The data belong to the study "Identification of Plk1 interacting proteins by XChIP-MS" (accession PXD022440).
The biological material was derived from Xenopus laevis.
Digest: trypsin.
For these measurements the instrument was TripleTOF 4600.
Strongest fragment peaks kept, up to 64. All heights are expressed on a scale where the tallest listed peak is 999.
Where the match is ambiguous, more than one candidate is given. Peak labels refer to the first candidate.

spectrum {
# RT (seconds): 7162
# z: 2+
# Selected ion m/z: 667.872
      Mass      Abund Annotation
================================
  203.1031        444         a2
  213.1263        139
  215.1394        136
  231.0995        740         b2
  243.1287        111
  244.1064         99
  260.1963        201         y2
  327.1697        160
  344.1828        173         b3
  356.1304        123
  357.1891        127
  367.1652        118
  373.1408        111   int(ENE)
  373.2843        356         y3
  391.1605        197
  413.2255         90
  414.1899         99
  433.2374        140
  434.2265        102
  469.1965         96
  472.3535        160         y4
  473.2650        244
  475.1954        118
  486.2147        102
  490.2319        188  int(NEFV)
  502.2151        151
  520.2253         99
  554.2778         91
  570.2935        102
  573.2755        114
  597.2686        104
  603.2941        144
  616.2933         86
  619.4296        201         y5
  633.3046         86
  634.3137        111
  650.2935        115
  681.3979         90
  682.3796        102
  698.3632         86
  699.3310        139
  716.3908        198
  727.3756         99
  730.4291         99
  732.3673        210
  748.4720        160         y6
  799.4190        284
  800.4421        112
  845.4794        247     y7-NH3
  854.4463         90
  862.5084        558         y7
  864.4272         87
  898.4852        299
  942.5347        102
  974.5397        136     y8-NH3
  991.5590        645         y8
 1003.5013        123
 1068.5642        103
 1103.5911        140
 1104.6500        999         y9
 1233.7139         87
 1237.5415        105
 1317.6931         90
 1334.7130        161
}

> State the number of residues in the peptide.
Residues: 11.

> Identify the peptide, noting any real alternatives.
TELENEFVLLK (0.99)

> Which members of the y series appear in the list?
y2, y3, y4, y5, y6, y7, y8 and y9.